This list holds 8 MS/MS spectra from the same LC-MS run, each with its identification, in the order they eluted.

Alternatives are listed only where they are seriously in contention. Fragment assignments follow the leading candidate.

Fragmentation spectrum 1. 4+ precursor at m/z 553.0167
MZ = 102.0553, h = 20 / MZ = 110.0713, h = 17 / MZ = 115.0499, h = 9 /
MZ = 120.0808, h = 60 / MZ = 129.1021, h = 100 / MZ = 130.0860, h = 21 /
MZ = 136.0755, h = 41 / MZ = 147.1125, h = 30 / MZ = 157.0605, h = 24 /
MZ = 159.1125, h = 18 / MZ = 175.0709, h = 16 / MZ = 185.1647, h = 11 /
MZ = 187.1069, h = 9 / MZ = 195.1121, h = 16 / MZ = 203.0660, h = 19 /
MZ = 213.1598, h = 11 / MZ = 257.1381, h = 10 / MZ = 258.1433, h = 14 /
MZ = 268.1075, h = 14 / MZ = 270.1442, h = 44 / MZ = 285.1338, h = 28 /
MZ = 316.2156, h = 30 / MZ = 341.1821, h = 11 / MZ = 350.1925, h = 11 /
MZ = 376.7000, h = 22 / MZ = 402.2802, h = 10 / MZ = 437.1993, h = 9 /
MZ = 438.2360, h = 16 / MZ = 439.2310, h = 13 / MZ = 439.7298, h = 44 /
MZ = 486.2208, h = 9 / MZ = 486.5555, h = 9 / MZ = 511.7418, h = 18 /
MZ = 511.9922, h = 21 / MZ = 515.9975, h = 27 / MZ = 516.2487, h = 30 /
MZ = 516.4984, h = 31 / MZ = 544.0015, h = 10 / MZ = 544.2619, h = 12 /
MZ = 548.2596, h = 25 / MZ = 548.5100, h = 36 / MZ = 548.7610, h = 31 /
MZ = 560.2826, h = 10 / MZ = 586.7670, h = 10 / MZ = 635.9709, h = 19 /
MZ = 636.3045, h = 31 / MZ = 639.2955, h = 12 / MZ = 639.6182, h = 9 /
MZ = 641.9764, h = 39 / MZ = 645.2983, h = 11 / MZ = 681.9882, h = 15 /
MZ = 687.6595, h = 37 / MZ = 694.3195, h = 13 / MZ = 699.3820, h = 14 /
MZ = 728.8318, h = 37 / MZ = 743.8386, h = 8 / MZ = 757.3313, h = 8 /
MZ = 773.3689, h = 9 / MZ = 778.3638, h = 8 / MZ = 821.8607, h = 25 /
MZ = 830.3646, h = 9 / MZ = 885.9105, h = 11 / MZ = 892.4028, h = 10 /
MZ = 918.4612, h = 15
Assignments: 102.06 -> immonium E, 110.07 -> immonium H, 120.08 -> immonium F, 129.10 -> y1-H2O, 130.09 -> y1-NH3, 136.08 -> immonium Y, 147.11 -> y1, 257.14 -> a2, 258.14 -> y2-NH3, 285.13 -> b2, 376.70 -> y6 2+, 438.24 -> y3, 486.22 -> b11 3+, 486.56 -> b11 3+ isotope, 516.00 -> y16 4+, 516.25 -> y16 4+ isotope, 516.50 -> y16 4+ 2nd isotope, 548.51 -> precursor-NH3 4+, 548.76 -> precursor-NH3 4+ isotope, 641.98 -> y15 3+, 645.30 -> b15 3+, 687.66 -> y16 3+, 728.83 -> b11 2+, 757.33 -> b12 2+, 821.86 -> b13 2+, 885.91 -> b14 2+
ID: FHC[+57.0215]VC[+57.0215]RRPEVDGEKYQK with an M+1 precursor (0.99)
Calculated monoisotopic mass: 2207.0364 Da
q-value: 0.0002

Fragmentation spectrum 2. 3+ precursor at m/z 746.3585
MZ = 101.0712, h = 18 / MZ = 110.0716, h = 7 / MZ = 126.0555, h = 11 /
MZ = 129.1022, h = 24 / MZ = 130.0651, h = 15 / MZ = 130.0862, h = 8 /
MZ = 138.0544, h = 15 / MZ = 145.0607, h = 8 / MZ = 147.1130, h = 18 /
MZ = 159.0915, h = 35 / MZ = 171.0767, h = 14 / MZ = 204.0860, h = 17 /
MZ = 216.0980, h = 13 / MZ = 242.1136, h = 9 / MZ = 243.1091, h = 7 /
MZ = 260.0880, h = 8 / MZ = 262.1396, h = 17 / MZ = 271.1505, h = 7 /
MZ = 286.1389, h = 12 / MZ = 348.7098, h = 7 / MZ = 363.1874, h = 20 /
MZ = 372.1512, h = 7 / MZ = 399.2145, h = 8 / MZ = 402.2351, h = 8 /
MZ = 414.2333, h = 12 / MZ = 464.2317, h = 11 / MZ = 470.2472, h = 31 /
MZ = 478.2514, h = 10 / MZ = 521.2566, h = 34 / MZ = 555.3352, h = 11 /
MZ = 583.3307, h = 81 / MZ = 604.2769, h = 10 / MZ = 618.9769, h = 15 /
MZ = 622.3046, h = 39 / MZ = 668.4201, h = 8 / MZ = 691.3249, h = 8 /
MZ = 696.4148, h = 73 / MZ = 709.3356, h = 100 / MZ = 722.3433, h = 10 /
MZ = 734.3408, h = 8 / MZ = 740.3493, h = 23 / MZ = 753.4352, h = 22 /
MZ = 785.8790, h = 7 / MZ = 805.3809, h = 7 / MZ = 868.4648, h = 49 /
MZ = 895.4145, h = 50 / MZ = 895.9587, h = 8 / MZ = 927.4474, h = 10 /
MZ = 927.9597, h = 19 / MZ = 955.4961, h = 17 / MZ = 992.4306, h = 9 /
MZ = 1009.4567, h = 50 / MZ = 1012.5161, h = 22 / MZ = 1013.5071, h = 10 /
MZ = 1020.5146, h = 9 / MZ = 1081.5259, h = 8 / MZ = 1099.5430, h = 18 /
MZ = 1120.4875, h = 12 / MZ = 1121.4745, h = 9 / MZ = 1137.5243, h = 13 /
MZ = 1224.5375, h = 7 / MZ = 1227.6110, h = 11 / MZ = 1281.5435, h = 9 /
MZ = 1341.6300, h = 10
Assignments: 101.07 -> immonium Q, 129.10 -> y1-H2O, 130.09 -> y1-NH3, 145.06 -> int. SG, 147.11 -> y1, 159.09 -> immonium W, 216.10 -> int. SQ, 243.11 -> int. QN, 260.09 -> int. GDS, 262.14 -> y2, 271.15 -> b2, 286.14 -> int. LGD, 348.71 -> b6 2+, 363.19 -> y3, 464.23 -> y4, 470.25 -> b4, 478.25 -> b9 2+, 521.26 -> y5, 555.34 -> a5, 583.33 -> b5, 622.30 -> y6, 668.42 -> a6, 691.32 -> y7-H2O, 696.41 -> b6, 709.34 -> y7, 740.35 -> precursor-NH3 3+, 753.44 -> b7, 868.46 -> b8, 895.41 -> y8, 955.50 -> b9, 992.43 -> y9-NH3, 1009.46 -> y9, 1012.52 -> b10, 1099.54 -> b11, 1120.49 -> y10-NH3, 1137.52 -> y10, 1224.54 -> y11, 1227.61 -> b12
ID: NRQALLGDSGSQNWSTGTTDK with an M+1 precursor (0.99)
Calculated monoisotopic mass: 2235.0516 Da
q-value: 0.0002

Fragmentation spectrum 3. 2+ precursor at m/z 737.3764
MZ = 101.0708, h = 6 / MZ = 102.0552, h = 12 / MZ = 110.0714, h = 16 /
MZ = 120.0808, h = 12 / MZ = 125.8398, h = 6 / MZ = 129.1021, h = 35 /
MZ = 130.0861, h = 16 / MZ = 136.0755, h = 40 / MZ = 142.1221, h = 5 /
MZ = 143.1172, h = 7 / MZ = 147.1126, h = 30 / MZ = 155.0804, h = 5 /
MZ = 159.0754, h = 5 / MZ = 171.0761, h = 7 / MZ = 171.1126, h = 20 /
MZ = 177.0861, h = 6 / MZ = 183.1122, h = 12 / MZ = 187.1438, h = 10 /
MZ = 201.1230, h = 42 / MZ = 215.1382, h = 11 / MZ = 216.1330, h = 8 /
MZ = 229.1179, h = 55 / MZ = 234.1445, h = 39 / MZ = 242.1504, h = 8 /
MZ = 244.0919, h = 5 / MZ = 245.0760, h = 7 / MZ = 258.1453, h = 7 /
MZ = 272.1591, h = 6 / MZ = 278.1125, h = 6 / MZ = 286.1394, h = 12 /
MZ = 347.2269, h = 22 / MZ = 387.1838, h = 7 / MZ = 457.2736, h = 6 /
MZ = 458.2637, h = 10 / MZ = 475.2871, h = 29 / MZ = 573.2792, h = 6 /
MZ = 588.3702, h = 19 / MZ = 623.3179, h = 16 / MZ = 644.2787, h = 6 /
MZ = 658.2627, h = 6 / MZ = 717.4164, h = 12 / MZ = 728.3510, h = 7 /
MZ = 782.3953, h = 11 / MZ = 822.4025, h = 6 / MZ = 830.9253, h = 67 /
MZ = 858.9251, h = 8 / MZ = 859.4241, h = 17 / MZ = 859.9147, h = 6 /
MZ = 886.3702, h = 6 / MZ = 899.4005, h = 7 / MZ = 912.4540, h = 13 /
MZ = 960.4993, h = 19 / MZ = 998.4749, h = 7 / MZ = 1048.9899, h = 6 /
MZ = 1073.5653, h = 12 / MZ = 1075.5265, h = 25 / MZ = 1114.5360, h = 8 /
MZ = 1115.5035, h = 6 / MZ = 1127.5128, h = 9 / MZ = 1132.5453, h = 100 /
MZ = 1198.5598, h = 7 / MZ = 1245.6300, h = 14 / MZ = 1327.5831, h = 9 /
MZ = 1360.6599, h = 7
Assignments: 101.07 -> immonium Q, 102.06 -> immonium E, 129.10 -> y1-H2O, 130.09 -> y1-NH3, 143.12 -> int. IG-CO, 147.11 -> y1, 171.11 -> int. IG, 201.12 -> a2, 216.13 -> y2-H2O, 229.12 -> b2, 234.14 -> y2, 242.15 -> int. IQ, 244.09 -> int. EN, 245.08 -> int. DE, 286.14 -> int. DIG, 347.23 -> y3, 457.27 -> y4-H2O, 458.26 -> y4-NH3, 475.29 -> y4, 588.37 -> y5, 623.32 -> y11 2+, 717.42 -> y6, 886.37 -> b8, 960.50 -> y8, 1075.53 -> y9, 1114.54 -> y10-H2O, 1127.51 -> b10, 1132.55 -> y10, 1245.63 -> y11, 1360.66 -> y12
ID: LDIGDENEIQLSK (0.99)
Calculated monoisotopic mass: 1472.7359 Da
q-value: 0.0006

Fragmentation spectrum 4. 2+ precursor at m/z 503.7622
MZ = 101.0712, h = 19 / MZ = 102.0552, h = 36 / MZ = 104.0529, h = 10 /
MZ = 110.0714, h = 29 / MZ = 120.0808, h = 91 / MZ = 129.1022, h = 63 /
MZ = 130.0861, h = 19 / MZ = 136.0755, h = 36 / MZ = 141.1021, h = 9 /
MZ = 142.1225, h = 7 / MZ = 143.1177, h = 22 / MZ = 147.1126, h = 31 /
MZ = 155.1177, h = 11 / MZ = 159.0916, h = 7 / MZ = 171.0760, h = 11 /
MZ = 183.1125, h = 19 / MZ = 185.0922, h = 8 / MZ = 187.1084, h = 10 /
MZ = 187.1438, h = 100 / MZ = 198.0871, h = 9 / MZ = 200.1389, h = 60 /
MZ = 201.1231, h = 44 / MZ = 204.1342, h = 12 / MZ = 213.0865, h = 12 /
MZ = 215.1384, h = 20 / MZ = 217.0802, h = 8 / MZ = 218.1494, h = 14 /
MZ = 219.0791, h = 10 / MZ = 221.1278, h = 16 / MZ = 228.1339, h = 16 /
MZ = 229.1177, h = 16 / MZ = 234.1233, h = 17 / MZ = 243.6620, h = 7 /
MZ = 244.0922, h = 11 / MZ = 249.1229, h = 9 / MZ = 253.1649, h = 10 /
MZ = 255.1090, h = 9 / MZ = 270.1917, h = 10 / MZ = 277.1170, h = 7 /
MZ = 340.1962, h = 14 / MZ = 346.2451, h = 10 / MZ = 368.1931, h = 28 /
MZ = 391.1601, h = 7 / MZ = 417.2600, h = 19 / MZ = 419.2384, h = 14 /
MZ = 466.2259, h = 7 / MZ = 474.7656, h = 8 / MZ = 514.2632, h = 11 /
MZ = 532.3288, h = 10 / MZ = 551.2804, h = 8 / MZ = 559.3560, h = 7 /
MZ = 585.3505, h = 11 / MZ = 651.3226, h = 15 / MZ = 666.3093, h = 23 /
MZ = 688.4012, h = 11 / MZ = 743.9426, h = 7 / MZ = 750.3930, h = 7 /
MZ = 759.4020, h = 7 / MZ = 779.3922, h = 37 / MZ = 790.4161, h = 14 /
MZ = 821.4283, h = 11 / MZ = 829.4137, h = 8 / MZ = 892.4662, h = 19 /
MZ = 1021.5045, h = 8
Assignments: 101.07 -> immonium Q, 102.06 -> immonium E, 120.08 -> immonium F, 129.10 -> y1-H2O, 130.09 -> y1-NH3, 147.11 -> y1, 200.14 -> a2, 228.13 -> b2, 391.16 -> int. DQF, 551.28 -> y4, 666.31 -> y5, 779.39 -> y6
ID: NLLDQFEK (0.90)
Calculated monoisotopic mass: 1005.5131 Da
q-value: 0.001

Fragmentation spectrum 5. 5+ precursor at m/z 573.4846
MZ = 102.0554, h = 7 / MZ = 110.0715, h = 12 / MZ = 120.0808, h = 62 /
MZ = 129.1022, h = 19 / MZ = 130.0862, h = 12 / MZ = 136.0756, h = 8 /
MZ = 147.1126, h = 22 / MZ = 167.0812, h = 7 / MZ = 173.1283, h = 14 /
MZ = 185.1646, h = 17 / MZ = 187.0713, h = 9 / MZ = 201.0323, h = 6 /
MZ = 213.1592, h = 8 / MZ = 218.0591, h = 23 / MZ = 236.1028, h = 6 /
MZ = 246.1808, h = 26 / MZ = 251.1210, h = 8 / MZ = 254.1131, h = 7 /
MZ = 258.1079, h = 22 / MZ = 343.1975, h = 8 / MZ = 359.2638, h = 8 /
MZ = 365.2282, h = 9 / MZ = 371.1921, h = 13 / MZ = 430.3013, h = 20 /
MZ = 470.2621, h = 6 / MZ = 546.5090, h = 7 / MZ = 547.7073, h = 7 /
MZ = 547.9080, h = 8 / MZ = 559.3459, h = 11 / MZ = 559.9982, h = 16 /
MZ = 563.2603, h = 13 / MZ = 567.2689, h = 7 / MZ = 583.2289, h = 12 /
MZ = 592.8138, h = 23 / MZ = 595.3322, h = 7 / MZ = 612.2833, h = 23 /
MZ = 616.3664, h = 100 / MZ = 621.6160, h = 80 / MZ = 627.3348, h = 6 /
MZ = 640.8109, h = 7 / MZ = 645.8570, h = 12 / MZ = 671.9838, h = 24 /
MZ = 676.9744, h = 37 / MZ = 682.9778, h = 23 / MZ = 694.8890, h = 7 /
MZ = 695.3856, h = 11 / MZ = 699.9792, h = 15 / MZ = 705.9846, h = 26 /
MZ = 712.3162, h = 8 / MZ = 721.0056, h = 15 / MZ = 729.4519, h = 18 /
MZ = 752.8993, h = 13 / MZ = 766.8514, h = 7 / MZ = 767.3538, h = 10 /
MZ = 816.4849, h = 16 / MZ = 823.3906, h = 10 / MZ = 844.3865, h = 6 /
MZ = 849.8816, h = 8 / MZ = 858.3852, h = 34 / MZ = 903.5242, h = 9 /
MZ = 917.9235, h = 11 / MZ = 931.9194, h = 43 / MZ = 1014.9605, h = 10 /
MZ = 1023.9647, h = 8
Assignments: 102.06 -> immonium E, 110.07 -> immonium H, 120.08 -> immonium F, 129.10 -> y1-H2O, 130.09 -> y1-NH3, 136.08 -> immonium Y, 147.11 -> y1, 185.16 -> int. IV-CO, 187.07 -> int. GE, 213.16 -> int. IV, 218.06 -> b2, 246.18 -> y2, 258.11 -> int. GEA, 359.26 -> y3, 365.23 -> y7 2+, 371.19 -> int. LGEA, 430.30 -> y4, 559.35 -> y5, 583.23 -> b5, 616.37 -> y6, 621.62 -> b16 3+, 682.98 -> b18 3+, 729.45 -> y7, 816.48 -> y8, 858.39 -> b15 2+, 931.92 -> b16 2+, 1014.96 -> b18-H2O 2+, 1023.96 -> b18 2+
ID: GC[+57.0215]IHDNRTGNDRVGYFPSSLGEAIVK with an M+1 precursor (0.99)
Calculated monoisotopic mass: 2861.3879 Da
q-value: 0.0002

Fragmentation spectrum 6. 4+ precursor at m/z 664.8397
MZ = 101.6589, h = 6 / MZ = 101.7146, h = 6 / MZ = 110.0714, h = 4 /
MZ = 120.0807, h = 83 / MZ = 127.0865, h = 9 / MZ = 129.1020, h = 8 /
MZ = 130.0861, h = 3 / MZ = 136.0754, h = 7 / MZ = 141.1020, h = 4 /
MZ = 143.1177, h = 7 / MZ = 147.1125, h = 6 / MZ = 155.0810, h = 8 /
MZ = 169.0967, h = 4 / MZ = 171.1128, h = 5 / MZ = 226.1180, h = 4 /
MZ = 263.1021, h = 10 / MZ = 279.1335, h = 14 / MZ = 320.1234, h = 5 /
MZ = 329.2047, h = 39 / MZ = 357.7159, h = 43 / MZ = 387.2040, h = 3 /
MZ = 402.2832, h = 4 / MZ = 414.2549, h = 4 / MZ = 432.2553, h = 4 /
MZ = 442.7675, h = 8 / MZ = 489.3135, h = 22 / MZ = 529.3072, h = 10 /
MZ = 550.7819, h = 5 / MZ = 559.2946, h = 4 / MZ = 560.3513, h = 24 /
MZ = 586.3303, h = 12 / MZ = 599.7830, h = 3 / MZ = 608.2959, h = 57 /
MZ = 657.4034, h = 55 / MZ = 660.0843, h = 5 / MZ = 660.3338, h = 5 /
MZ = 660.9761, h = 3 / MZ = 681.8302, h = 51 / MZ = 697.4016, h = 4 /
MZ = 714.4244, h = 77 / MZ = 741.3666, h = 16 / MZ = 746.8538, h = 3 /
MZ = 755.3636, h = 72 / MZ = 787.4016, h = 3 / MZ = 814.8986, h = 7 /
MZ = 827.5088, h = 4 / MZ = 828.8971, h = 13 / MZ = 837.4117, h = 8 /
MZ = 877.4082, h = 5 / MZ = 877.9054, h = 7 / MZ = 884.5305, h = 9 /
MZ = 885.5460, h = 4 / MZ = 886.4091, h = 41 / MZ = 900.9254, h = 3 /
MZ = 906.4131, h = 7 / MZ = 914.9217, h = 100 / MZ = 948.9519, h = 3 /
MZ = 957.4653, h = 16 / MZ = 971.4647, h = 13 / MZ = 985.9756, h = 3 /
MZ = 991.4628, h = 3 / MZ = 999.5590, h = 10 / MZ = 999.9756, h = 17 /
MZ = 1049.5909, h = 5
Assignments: 120.08 -> immonium F, 127.09 -> int. GP-CO, 129.10 -> y1-H2O, 130.09 -> y1-NH3, 141.10 -> int. PA-CO, 143.12 -> int. GL-CO, 147.11 -> y1, 155.08 -> int. GP, 169.10 -> int. PA, 171.11 -> int. GL, 226.12 -> int. GPA, 263.10 -> int. DF, 320.12 -> int. FDG, 329.20 -> y6 2+, 357.72 -> y7 2+, 402.28 -> y3, 414.25 -> y8 2+, 442.77 -> y9 2+, 489.31 -> y4, 550.78 -> b9 2+, 560.35 -> y5, 599.78 -> b10-NH3 2+, 608.30 -> b10 2+, 657.40 -> y6, 660.08 -> precursor-H2O 4+, 660.33 -> precursor-NH3 4+, 681.83 -> b11 2+, 697.40 -> y7-NH3, 714.42 -> y7, 746.85 -> b12-NH3 2+, 755.36 -> b12 2+, 827.51 -> y8, 828.90 -> b13 2+, 877.41 -> b14-H2O 2+, 877.91 -> b14-NH3 2+, 884.53 -> y9, 886.41 -> b14 2+, 906.41 -> b15-NH3 2+, 914.92 -> b15 2+, 971.46 -> b16 2+, 991.46 -> b17-NH3 2+, 999.56 -> y10, 999.98 -> b17 2+
ID: NSRRPVFNEDFFFDGLGPASVRK with an M+1 precursor (0.99)
Calculated monoisotopic mass: 2654.3354 Da
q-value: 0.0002

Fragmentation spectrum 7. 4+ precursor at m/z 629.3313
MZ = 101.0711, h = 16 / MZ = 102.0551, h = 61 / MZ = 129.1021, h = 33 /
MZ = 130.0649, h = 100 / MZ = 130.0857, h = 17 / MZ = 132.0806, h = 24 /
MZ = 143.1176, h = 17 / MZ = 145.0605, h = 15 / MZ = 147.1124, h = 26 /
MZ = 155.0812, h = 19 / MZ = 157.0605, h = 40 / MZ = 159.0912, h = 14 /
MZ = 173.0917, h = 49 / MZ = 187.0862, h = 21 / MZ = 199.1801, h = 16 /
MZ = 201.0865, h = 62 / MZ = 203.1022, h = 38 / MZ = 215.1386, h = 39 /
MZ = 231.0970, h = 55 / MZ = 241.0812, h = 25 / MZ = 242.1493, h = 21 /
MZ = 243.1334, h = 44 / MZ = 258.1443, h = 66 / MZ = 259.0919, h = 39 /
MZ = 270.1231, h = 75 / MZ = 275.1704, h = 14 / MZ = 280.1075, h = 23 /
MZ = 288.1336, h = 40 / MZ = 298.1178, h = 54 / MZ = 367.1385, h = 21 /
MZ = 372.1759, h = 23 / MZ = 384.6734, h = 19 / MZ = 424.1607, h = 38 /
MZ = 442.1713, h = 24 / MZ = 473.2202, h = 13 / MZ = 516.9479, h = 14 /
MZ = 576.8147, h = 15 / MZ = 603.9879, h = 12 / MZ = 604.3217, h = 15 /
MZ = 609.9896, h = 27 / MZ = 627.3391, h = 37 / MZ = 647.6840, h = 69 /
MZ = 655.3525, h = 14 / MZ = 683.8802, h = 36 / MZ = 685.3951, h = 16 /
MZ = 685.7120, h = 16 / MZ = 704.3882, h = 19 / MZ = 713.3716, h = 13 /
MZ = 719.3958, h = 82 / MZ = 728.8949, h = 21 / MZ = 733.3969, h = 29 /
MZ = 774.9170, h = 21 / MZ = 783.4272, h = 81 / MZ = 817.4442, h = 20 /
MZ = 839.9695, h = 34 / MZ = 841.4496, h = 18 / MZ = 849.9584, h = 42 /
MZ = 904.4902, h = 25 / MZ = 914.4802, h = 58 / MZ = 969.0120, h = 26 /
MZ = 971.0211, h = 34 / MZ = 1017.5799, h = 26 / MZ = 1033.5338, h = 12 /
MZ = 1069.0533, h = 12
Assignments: 101.07 -> immonium Q, 102.06 -> a1, 129.10 -> y1-H2O, 130.09 -> y1-NH3, 147.11 -> y1, 159.09 -> immonium W, 258.14 -> y2-NH3, 275.17 -> y2, 288.13 -> a2, 298.12 -> b2-H2O, 372.18 -> int. LEE, 442.17 -> b4-H2O, 609.99 -> y16 3+, 647.68 -> y17 3+, 704.39 -> y19 3+, 728.89 -> y13 2+, 733.40 -> y20 3+, 817.44 -> y7, 841.45 -> y15-NH3 2+, 849.96 -> y15 2+, 914.48 -> y16 2+, 971.02 -> y17 2+
ID: EWSGLLEELARNGQIDKEAVQK with an M+1 precursor (0.90)
Calculated monoisotopic mass: 2512.2922 Da
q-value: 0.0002

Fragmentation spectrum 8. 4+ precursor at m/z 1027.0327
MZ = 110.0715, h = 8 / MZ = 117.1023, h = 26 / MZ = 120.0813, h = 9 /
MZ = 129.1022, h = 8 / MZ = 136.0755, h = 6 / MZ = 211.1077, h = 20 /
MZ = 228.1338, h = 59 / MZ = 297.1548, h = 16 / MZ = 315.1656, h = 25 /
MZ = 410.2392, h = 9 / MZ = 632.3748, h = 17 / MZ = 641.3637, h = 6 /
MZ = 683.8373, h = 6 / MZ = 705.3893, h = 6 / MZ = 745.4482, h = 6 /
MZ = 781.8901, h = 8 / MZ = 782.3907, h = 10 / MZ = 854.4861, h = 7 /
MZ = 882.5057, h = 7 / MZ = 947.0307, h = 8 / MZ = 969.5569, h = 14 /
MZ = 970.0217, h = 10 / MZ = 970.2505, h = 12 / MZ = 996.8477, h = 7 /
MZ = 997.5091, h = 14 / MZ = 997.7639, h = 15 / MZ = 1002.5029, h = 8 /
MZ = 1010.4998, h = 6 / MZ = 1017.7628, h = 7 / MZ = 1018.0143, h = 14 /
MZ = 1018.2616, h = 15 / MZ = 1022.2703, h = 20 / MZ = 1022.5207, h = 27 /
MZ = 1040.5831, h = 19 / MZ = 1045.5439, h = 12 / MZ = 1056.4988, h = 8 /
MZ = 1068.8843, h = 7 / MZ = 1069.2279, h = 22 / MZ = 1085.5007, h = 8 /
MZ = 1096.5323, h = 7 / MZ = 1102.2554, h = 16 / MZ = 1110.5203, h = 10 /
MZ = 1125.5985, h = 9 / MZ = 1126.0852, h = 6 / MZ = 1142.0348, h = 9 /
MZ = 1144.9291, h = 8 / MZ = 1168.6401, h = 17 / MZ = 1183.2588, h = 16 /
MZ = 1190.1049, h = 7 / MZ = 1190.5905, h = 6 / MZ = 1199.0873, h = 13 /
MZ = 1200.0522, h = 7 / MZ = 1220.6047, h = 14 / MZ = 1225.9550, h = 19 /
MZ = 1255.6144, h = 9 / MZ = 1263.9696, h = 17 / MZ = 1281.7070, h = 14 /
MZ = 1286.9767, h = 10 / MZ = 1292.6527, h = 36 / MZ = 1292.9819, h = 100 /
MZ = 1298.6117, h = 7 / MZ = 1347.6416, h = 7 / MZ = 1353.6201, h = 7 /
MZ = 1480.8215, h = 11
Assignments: 110.07 -> immonium H, 120.08 -> immonium F, 129.10 -> y1-H2O, 211.11 -> b2-NH3, 228.13 -> b2, 297.15 -> b3-H2O, 315.17 -> b3, 410.24 -> b4-H2O, 632.37 -> y5, 641.36 -> y11 2+, 705.39 -> y12 2+, 745.45 -> y6, 882.51 -> y7, 947.03 -> y17 2+, 969.56 -> y8, 1022.27 -> precursor-NH3 4+, 1022.52 -> precursor-NH3 4+ isotope, 1040.58 -> y9, 1045.54 -> b28 3+, 1056.50 -> b18 2+, 1068.88 -> y28 3+, 1069.23 -> y28 3+ isotope, 1125.60 -> y20 2+, 1144.93 -> y30 3+, 1168.64 -> y10, 1183.26 -> y31 3+, 1199.09 -> b21 2+, 1225.96 -> y32 3+, 1255.61 -> b22 2+, 1281.71 -> y11, 1292.65 -> y34 3+, 1292.98 -> y34 3+ isotope, 1480.82 -> y13
ID: VQSLQDEVAFLRSNHEEEVADLLAQIQASHITVERK with an M+2 precursor (0.98)
Calculated monoisotopic mass: 4102.1083 Da
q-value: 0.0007

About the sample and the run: The material is from Homo sapiens. Experimental condition: material: brain; extract: sarkosyl-insoluble fraction; method: label-free LC-MS/MS, Q Exactive Plus. The peptides result from digestion with trypsin. Precursors were fragmented using HCD.